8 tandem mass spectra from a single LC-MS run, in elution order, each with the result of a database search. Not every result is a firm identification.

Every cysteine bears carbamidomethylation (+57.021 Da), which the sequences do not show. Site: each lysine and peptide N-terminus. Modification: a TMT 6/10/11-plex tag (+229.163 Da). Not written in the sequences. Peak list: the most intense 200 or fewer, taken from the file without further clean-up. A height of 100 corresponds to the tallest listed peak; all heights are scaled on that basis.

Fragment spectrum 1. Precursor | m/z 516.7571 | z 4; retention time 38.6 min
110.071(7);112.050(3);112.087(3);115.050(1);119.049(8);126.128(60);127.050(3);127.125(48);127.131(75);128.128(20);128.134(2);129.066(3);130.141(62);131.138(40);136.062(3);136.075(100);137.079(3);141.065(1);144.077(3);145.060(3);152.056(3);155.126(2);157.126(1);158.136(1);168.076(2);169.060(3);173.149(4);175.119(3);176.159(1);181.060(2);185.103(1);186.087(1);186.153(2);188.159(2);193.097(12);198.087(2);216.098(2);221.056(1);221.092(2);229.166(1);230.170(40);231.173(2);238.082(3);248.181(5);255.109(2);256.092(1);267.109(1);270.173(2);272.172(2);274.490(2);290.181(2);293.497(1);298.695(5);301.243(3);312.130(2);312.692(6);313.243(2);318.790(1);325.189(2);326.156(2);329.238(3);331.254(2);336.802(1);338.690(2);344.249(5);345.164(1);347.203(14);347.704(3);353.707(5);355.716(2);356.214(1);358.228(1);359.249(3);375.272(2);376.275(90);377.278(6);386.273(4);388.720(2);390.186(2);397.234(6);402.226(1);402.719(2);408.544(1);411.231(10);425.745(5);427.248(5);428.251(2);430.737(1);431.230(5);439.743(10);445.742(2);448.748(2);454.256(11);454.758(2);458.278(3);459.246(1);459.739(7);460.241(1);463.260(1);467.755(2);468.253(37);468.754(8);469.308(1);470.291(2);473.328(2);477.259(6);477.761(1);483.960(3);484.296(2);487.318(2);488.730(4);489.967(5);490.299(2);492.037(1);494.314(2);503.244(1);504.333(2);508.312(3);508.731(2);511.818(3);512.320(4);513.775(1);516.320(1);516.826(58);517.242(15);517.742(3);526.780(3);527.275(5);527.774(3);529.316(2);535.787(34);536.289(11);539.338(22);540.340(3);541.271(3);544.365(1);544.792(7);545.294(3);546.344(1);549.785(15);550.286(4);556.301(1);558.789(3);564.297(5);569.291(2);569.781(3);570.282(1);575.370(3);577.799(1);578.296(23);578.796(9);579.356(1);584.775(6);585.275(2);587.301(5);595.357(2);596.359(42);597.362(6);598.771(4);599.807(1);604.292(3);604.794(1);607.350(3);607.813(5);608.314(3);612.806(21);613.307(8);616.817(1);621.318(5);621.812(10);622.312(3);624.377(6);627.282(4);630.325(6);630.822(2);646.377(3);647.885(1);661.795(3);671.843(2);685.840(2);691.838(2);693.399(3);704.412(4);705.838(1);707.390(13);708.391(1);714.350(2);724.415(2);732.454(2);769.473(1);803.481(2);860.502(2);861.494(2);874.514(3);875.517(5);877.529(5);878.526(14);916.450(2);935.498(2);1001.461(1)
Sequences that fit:
1. RTHS(+79.97)QGGYGSQGYK, probability 99%
Formula: C80[13C]8H137N24[15N]2O29P | Calculated mass: 2062.9991 Da | Protein's organism: Homo sapiens
Annotation: immonium H (110.071); immonium R-NH3 (112.087); internal GG (115.050); tag reporter (126.128); internal GS-H2O (127.050); tag reporter (127.125); tag reporter (127.131); tag reporter (128.128); tag reporter (128.134); tag reporter (130.141); tag reporter (131.138); immonium Y (136.075); immonium Y isotope (137.079); internal GS (145.060); internal QG (186.087); internal GY-CO (193.097); internal SQ-H2O (198.087); internal SQ (216.098); internal GY (221.092); tag ion (230.170); tag ion isotope (231.173); y2++ (270.173); b3++ (312.692); b6+++ (326.156); b7+++ (345.164); b4-H3PO4++ (347.203); b4-H3PO4++ isotope (347.704); y1-NH3 (359.249); y1 (376.275); y1 isotope (377.278); b1 (386.273); b5-H3PO4++ (411.231); b6-H3PO4++ (439.743); b7-H3PO4++ (468.253); b7-H3PO4++ isotope (468.754); b2-H2O (469.308); b2-NH3 (470.291); b2 (487.318); b6++ (488.730); b7-NH3++ (508.731); y2 (539.338); y2 isotope (540.340); b8-H3PO4++ (549.785); b8-H3PO4++ isotope (550.286); b9-H3PO4++ (578.296); b9-H3PO4++ isotope (578.796); y3 (596.359); y3 isotope (597.362); b8++ (598.771); b3-NH3 (607.350); b10-H3PO4++ (621.812); b10-H3PO4++ isotope (622.312); b3 (624.377); b9++ (627.282); b10-H2O++ (661.795); b11-H3PO4++ (685.840); b4-H3PO4 (693.399); y4-NH3 (707.390); y4-NH3 isotope (708.391); b12-H3PO4++ (714.350); y4 (724.415); b7-H3PO4 (935.498)

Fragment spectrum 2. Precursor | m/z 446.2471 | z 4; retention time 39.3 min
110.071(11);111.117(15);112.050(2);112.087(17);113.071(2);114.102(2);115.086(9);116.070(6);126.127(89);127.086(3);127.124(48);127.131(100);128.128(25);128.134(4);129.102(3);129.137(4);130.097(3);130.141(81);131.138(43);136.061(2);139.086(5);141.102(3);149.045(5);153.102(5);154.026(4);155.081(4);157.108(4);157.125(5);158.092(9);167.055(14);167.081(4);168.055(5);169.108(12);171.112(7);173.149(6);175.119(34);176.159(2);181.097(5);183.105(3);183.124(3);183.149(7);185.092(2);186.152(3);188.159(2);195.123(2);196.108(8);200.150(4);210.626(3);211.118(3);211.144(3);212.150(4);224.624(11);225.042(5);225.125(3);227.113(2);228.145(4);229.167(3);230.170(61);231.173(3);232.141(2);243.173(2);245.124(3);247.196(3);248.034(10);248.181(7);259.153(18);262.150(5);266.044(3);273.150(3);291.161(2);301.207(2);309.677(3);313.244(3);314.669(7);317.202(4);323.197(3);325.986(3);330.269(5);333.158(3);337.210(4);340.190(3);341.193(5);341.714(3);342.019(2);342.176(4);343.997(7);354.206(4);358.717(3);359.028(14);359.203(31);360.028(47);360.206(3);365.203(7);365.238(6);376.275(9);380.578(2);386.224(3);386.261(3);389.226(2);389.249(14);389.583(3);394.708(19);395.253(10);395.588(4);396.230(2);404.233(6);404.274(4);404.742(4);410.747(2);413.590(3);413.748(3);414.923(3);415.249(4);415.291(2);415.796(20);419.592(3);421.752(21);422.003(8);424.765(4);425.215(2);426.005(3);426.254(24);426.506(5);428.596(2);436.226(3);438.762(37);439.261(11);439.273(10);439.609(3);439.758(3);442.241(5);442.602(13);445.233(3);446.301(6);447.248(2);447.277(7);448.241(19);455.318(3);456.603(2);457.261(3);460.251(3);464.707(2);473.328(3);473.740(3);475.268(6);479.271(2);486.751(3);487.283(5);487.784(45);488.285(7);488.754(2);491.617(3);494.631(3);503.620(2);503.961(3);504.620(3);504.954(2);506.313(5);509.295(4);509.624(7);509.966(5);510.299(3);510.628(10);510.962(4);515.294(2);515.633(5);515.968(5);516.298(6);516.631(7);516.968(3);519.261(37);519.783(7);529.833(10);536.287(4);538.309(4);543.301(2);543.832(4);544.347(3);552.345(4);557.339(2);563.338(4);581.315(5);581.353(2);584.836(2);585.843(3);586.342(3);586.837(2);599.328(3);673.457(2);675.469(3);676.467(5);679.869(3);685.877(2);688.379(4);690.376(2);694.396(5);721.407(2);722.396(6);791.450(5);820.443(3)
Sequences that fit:
1. SSDKPIRT(+79.97)PSR, probability 99%
Formula: C67[13C]8H131N20[15N]2O25P | Calculated mass: 1780.9602 Da | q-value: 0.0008 | Protein's organism: Homo sapiens
Annotation: immonium R-NH3 (112.087); tag reporter (126.127); tag reporter (127.124); tag reporter (127.131); tag reporter (128.128); tag reporter (128.134); tag reporter (129.137); tag reporter (130.141); tag reporter (131.138); y1-H2O (157.108); y1-NH3 (158.092); y1 (175.119); tag ion (230.170); tag ion isotope (231.173); y2-NH3 (245.124); y2 (262.150); b1 (317.202); y3-H2O (341.193); y3-NH3 (342.176); y3 (359.203); y3 isotope (360.206); b2-H2O (386.224); b2 (404.233); y7-H3PO4++ (404.742); b7+++ (414.923); prec-H3PO4++++ (421.752); prec-H3PO4++++ isotope (422.003); b4++ (438.762); b4++ isotope (439.261); b4++ 2nd isotope (439.758); y4-H3PO4 (442.241); y9+++ (460.251); b3 (519.261); b6++ (543.832)

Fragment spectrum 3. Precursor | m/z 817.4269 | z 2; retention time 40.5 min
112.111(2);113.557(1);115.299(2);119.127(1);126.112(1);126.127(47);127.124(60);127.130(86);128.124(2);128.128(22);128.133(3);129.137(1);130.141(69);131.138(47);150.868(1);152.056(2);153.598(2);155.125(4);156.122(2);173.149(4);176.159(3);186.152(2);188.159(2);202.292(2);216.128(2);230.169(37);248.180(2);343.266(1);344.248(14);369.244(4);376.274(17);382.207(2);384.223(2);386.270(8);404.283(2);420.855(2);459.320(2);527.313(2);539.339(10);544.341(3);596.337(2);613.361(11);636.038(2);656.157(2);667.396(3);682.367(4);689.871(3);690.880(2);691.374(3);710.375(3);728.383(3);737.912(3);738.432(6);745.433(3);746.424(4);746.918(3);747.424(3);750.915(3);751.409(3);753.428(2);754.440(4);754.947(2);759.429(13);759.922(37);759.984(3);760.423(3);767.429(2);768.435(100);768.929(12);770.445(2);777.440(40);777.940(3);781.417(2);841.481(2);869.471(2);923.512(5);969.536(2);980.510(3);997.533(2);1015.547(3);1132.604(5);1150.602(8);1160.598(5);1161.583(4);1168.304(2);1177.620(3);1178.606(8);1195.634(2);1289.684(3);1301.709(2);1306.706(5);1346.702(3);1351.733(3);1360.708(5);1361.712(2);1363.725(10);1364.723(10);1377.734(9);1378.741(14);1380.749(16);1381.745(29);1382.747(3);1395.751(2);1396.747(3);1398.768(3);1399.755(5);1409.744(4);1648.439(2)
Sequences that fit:
1. RTGS(+79.97)NAAQYK, probability 98%
Formula: C61[13C]8H115N18[15N]2O23P | Calculated mass: 1632.8391 Da | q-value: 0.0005 | Protein's organism: Homo sapiens
Annotation: tag reporter (126.127); tag reporter (127.124); tag reporter (127.130); tag reporter (128.124); tag reporter (128.128); tag reporter (128.133); tag reporter (129.137); tag reporter (130.141); tag reporter (131.138); tag ion (230.169); y1 (376.274); b1 (386.270); a2 (459.320); b3-NH3 (527.313); y2 (539.339); b3 (544.341); b4-H3PO4 (613.361); y3 (667.396); y4 (738.432); prec-H3PO4++ (768.435); b7-H3PO4 (869.471); y6 (923.512); b8-H3PO4 (997.533); y9-H3PO4 (1150.602); b9-H3PO4 (1160.598)

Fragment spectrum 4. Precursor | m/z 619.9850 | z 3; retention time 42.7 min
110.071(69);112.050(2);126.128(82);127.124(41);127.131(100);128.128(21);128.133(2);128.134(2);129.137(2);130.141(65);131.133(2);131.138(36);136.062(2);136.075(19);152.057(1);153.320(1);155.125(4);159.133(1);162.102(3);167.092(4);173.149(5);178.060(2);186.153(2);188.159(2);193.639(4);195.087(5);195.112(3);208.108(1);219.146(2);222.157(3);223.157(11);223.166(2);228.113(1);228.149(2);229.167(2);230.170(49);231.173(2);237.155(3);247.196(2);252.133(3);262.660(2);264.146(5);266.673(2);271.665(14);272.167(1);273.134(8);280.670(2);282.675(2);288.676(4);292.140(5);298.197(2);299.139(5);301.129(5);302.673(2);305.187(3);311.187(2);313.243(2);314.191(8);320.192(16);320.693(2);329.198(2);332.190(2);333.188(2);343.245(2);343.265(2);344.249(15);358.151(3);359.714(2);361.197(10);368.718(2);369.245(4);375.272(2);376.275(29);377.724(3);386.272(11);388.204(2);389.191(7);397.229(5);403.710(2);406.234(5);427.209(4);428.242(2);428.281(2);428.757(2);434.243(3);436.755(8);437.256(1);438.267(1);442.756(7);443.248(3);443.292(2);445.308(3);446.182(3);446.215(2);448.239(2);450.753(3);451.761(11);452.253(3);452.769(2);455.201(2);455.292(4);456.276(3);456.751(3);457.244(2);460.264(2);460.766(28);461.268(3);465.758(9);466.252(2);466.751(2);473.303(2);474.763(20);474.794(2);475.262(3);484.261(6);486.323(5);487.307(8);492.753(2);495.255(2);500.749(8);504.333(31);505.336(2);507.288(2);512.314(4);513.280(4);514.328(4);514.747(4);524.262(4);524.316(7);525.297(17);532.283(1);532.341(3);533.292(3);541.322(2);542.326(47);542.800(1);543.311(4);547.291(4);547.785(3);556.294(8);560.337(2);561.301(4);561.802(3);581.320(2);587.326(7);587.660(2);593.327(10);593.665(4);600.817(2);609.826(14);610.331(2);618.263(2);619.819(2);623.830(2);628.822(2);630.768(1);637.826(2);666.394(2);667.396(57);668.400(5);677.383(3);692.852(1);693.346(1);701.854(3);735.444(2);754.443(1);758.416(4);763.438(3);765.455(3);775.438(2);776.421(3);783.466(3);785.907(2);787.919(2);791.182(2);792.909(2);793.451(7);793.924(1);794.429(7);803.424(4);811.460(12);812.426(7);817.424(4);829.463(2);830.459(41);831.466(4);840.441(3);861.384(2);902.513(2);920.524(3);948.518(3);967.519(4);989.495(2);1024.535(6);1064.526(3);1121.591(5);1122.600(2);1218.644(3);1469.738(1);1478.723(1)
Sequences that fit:
1. RSS(+79.97)PPGHYYQK, probability 98%
Formula: C75[13C]8H127N20[15N]2O24P | Calculated mass: 1856.9340 Da | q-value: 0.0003 | Protein's organism: Homo sapiens
Annotation: immonium H (110.071); tag reporter (126.128); tag reporter (127.124); tag reporter (127.131); tag reporter (128.128); tag reporter (128.133); tag reporter (128.134); tag reporter (129.137); tag reporter (130.141); tag reporter (131.133); tag reporter (131.138); immonium Y (136.075); internal GH-CO (167.092); b1++ (193.639); internal GH (195.087); internal PP (195.112); b2-H2O++ (228.149); tag ion (230.170); tag ion isotope (231.173); b2++ (237.155); internal PPG (252.133); b3-H3PO4++ (271.665); b3-H3PO4++ isotope (272.167); internal HY-CO (273.134); internal PGH (292.140); internal HY (301.129); b4-H3PO4++ (320.192); b4-H3PO4++ isotope (320.693); internal GHY (358.151); b5-H3PO4++ (368.718); y1 (376.275); b1 (386.272); internal PPGH (389.191); b6-H3PO4++ (397.229); a2 (445.308); b6++ (446.215); internal PGHY (455.201); b2-H2O (455.292); b2-NH3 (456.276); b7-H3PO4++ (465.758); b2 (473.303); y5++ (484.261); y2-H2O (486.323); y2-NH3 (487.307); y2 (504.333); y2 isotope (505.336); b7++ (514.747); b3-H3PO4 (542.326); b8-H3PO4++ (547.291); y7++ (561.301); y7++ isotope (561.802); prec-H3PO4+++ (587.326); prec-H3PO4+++ isotope (587.660); y8++ (609.826); y8++ isotope (610.331); internal PGHYY (618.263); b9-H3PO4++ (628.822); y3 (667.396); y3 isotope (668.400); b10-H3PO4++ (692.852); b6-H3PO4 (793.451); y4 (830.459); y4 isotope (831.466); y5 (967.519); y6 (1024.535); y7 (1121.591); y7 isotope (1122.600); y8 (1218.644)

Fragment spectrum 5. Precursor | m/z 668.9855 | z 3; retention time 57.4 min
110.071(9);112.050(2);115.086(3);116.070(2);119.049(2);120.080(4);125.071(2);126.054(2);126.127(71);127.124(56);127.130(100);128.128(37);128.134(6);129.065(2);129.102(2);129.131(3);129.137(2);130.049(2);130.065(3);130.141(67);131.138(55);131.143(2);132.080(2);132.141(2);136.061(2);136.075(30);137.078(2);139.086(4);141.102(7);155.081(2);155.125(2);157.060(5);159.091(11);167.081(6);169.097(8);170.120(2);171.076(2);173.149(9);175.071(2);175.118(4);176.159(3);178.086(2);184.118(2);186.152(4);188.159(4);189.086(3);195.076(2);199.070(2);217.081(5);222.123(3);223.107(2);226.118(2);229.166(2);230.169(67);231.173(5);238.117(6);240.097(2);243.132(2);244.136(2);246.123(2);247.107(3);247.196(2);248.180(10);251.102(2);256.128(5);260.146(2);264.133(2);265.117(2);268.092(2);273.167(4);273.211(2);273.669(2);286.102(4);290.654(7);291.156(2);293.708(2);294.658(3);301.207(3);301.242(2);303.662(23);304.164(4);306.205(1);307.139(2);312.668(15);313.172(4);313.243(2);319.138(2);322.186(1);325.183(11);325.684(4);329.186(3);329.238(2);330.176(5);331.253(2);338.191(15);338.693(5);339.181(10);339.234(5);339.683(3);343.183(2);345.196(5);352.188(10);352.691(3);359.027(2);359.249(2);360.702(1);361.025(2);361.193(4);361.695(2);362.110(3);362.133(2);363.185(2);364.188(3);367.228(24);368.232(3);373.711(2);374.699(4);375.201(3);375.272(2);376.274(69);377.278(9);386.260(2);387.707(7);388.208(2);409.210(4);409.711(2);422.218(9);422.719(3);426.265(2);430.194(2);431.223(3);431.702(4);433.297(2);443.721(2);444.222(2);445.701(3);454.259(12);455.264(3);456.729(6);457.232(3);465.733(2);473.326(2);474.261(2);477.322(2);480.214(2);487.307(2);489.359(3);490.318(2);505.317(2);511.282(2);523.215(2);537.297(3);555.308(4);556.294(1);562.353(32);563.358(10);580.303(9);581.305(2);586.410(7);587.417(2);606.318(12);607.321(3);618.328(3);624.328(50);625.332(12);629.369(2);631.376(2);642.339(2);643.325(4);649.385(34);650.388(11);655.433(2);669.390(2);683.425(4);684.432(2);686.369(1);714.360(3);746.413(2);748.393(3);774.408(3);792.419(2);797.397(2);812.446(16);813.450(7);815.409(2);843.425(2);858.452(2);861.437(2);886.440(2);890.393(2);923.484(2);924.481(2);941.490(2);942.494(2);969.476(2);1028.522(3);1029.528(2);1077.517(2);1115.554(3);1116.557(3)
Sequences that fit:
1. HSTS(+79.97)PASSEYSWK, probability 98%
Formula: C80[13C]8H132N19[15N]2O30P | Calculated mass: 2003.9396 Da | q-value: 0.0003 | Protein's organism: Homo sapiens
Annotation: immonium H (110.071); tag reporter (126.127); tag reporter (127.124); tag reporter (127.130); tag reporter (128.128); tag reporter (128.134); tag reporter (129.131); tag reporter (129.137); tag reporter (130.141); tag reporter (131.138); tag reporter (131.143); tag reporter isotope (132.141); immonium Y (136.075); immonium Y isotope (137.078); internal PA-CO (141.102); internal SS-H2O (157.060); immonium W (159.091); internal PA (169.097); internal ST-H2O (171.076); internal SS (175.071); b1++ (184.118); internal ST (189.086); internal SE-H2O (199.070); internal SE (217.081); internal YS-CO (223.107); tag ion (230.169); tag ion isotope (231.173); internal PAS-H2O (238.117); internal YS (251.102); internal PAS (256.128); y2-NH3++ (273.167); y2-NH3++ isotope (273.669); b4-H3PO4++ (312.668); b4-H3PO4++ isotope (313.172); a1 (339.234); y1-NH3 (359.249); b5-H3PO4++ (361.193); b5-H3PO4++ isotope (361.695); b1 (367.228); b1 isotope (368.232); y1 (376.274); y1 isotope (377.278); a2 (426.265); b6++ (445.701); b2 (454.259); b2 isotope (455.264); b7-H2O++ (480.214); b3-H2O (537.297); b3 (555.308); y2 (562.353); y2 isotope (563.358); b4-H3PO4 (624.328); b4-H3PO4 isotope (625.332); y3-H2O (631.376); y3 (649.385); y3 isotope (650.388); b6-H3PO4 (792.419); y4 (812.446); y4 isotope (813.450); b6 (890.393); y5-H2O (923.484); y5-H2O isotope (924.481); y5 (941.490); y5 isotope (942.494); y6 (1028.522); y6 isotope (1029.528); y7 (1115.554); y7 isotope (1116.557)

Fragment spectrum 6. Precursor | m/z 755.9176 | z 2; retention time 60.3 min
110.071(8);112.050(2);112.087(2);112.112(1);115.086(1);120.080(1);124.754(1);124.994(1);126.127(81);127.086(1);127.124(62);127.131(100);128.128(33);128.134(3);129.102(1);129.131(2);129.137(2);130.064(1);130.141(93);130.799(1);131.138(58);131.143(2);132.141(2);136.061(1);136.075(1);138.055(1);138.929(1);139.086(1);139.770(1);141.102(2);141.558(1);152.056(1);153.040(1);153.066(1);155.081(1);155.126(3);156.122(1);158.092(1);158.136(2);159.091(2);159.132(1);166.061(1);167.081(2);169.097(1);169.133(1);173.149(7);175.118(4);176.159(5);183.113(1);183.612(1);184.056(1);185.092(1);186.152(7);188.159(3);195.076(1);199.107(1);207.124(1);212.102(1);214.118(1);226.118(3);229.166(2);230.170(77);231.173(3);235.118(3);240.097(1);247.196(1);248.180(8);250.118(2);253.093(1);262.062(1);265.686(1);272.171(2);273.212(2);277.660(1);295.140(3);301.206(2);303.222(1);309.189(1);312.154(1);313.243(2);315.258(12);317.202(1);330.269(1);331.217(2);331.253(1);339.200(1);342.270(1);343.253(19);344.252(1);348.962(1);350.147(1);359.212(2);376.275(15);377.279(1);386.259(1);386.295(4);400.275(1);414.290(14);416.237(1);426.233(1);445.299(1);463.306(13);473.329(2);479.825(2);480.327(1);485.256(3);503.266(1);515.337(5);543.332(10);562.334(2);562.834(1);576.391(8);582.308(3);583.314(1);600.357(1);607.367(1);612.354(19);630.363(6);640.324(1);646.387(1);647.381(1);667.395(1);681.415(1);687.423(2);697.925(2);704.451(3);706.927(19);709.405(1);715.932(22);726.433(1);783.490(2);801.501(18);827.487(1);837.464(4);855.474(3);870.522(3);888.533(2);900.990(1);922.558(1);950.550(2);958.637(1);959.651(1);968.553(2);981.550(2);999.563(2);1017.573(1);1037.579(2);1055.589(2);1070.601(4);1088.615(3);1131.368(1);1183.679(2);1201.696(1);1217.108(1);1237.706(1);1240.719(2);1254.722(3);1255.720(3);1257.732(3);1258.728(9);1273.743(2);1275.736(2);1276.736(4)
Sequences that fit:
1. LAES(+79.97)PQLSK, probability 99%
Formula: C58[13C]8H114N13[15N]2O22P | Calculated mass: 1509.8210 Da | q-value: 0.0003 | Protein's organism: Homo sapiens
Annotation: tag reporter (126.127); tag reporter (127.124); tag reporter (127.131); tag reporter (128.128); tag reporter (128.134); tag reporter (129.131); tag reporter (129.137); tag reporter (130.141); tag reporter (131.138); tag reporter (131.143); tag reporter isotope (132.141); tag ion (230.170); tag ion isotope (231.173); a1 (315.258); internal PQL (339.200); b1 (343.253); y1 (376.275); y1 isotope (377.279); a2 (386.295); b2 (414.290); internal PQLS (426.233); y2-H2O (445.299); y2 (463.306); a3 (515.337); b3 (543.332); y3 (576.391); b4-H3PO4 (612.354); y4-NH3 (687.423); y4 (704.451); prec-H3PO4++ (706.927); b5-H3PO4 (709.405); y5-H2O (783.490); y5 (801.501); b6-H3PO4 (837.464); y6-H3PO4 (870.522); b7-H3PO4 (950.550); y7-H3PO4 (999.563); b8-H3PO4 (1037.579); y8-H3PO4 (1070.601)

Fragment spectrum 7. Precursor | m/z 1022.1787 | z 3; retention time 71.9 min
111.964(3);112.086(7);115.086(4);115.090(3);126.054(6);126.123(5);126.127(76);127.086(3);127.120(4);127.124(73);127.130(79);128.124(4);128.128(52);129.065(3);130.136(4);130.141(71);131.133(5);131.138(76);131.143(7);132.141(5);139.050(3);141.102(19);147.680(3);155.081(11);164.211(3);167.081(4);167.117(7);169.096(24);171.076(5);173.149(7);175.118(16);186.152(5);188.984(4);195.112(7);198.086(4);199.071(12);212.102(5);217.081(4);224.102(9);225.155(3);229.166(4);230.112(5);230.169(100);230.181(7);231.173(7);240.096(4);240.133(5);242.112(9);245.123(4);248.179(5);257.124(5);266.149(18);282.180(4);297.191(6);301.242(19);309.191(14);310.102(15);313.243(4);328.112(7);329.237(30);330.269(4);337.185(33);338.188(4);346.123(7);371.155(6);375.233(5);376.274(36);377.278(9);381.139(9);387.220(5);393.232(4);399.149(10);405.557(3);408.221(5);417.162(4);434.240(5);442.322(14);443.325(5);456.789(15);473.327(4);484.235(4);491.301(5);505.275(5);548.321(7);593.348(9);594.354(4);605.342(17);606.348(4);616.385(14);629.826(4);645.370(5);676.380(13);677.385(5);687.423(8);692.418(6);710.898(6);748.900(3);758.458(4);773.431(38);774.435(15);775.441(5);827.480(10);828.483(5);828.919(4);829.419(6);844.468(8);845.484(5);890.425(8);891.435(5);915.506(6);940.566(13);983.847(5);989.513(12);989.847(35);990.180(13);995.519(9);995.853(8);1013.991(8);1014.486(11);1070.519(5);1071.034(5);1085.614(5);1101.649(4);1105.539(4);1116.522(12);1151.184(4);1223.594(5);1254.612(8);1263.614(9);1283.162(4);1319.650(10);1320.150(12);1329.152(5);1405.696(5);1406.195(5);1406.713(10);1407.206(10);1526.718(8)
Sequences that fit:
1. VLSSAAS(+79.97)LPGSELPSSRPEGSQGGELSR, probability 80%
2. VLSSAASLPGS(+79.97)ELPSSRPEGSQGGELSR, probability 5%
Protein's organism: Homo sapiens
Annotation under the best match: immonium R-NH3 (112.086); tag reporter (126.123); tag reporter (126.127); tag reporter (127.120); tag reporter (127.124); tag reporter (127.130); tag reporter (128.124); tag reporter (128.128); tag reporter (130.136); tag reporter (130.141); tag reporter (131.133); tag reporter (131.138); tag reporter (131.143); tag reporter isotope (132.141); y1 (175.118); internal SAA-H2O (212.102); internal PGS-H2O (224.102); internal SAA (230.112); tag ion (230.169); tag ion isotope (231.173); internal PGS (242.112); y2-NH3 (245.123); a1 (301.242); b1 (329.237); internal PGSE (371.155); y3 (375.233); b2 (442.322); b2 isotope (443.325); internal PGSEL (484.235); b4 (616.385); b5 (687.423); b6 (758.458); b7-H3PO4 (827.480); b7-H3PO4 isotope (828.483); y16++ (828.919); y16++ isotope (829.419); y9 (890.425); y9 isotope (891.435); b8-H3PO4 (940.566); prec-H3PO4+++ (989.513); prec-H3PO4+++ isotope (989.847); prec-H3PO4+++ 2nd isotope (990.180); y20++ (1013.991); y20++ isotope (1014.486); y11 (1116.522); y12-H2O (1254.612); y27-H3PO4++ (1319.650); y27-H3PO4++ isotope (1320.150); y15-NH3 (1526.718)

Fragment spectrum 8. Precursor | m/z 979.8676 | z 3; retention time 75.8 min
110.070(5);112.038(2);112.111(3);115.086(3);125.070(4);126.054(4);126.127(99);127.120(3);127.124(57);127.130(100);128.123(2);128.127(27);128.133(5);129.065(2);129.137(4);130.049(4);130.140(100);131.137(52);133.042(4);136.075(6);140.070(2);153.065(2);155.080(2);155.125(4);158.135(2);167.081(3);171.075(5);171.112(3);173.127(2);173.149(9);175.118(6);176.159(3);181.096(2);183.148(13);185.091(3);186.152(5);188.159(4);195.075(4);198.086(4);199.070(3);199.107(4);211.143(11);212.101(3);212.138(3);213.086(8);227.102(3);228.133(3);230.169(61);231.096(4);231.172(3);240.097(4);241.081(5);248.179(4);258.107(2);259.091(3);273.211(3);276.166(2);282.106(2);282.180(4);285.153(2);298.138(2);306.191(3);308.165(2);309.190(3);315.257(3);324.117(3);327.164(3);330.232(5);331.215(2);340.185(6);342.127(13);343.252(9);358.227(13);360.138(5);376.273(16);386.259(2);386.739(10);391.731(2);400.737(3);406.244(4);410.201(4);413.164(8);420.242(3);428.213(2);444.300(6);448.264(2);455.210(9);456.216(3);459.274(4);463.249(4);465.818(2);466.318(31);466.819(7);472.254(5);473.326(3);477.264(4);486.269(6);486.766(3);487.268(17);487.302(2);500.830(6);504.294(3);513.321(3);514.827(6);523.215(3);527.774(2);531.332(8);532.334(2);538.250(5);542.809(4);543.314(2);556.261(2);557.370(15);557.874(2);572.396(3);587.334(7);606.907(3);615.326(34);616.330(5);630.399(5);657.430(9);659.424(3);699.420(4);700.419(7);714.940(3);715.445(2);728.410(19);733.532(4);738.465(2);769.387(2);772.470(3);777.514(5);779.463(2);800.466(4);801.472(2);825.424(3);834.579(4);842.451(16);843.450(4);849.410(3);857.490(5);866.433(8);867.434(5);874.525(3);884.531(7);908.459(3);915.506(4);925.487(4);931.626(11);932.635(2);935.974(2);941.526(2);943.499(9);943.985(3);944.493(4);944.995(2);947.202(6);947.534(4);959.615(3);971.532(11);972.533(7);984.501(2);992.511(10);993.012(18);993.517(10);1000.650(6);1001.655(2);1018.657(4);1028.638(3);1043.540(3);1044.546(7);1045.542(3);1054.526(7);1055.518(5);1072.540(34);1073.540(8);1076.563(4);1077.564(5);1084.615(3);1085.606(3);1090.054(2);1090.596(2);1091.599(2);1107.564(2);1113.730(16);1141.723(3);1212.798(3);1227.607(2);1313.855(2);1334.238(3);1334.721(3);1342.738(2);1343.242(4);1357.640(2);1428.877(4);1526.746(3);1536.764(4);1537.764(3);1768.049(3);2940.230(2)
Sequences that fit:
1. QEQINTEPLEDTVLS(+79.97)PTKK, probability 99%
Formula: C117[13C]12H217N27[15N]3O44P | Calculated mass: 2936.5716 Da | Protein's organism: Homo sapiens
Annotation: tag reporter (126.127); tag reporter (127.120); tag reporter (127.124); tag reporter (127.130); tag reporter (128.123); tag reporter (128.127); tag reporter (128.133); tag reporter (129.137); tag reporter (130.140); tag reporter (131.137); internal PT-CO (171.112); internal PT-H2O (181.096); internal PL-CO (183.148); internal PT (199.107); internal PL (211.143); internal TE-H2O (213.086); internal EP (227.102); internal IN (228.133); tag ion (230.169); internal TE (231.096); tag ion isotope (231.172); internal EQ-H2O (240.097); internal EQ (258.107); a1 (330.232); internal EPL (340.185); b1 (358.227); y1 (376.273); internal PLED (455.210); internal PLED isotope (456.216); a2 (459.274); y4++ (466.318); y4++ isotope (466.819); b2 (487.268); y5-H3PO4++ (500.830); internal PLEDT (556.261); y6-H3PO4++ (557.370); y6-H3PO4++ isotope (557.874); a3 (587.334); y7-H3PO4++ (606.907); b3 (615.326); b3 isotope (616.330); y8-H3PO4++ (657.430); a4 (700.419); y9-H3PO4++ (714.940); y9-H3PO4++ isotope (715.445); b4 (728.410); y2 (733.532); y10-H3PO4++ (779.463); b5-NH3 (825.424); y3 (834.579); b5 (842.451); b5 isotope (843.450); y12-H3PO4++ (884.531); a6 (915.506); b6-H2O (925.487); y4 (931.626); y4 isotope (932.635); b6 (943.499); prec-H3PO4+++ (947.202); prec-H3PO4+++ isotope (947.534); y5-H3PO4 (1000.650); y5-H3PO4 isotope (1001.655); a7 (1044.546); a7 isotope (1045.542); b7-H2O (1054.526); b7 (1072.540); b7 isotope (1073.540); y6-H3PO4 (1113.730); y7-H3PO4 (1212.798); y8-H3PO4 (1313.855); y9-H3PO4 (1428.877); b11 (1526.746); y12-H3PO4 (1768.049)

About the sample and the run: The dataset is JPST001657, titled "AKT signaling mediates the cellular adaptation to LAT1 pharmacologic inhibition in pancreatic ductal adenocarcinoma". Derived from Homo sapiens. Peptides were generated by digestion with trypsin. For these measurements the instrument was Q Exactive.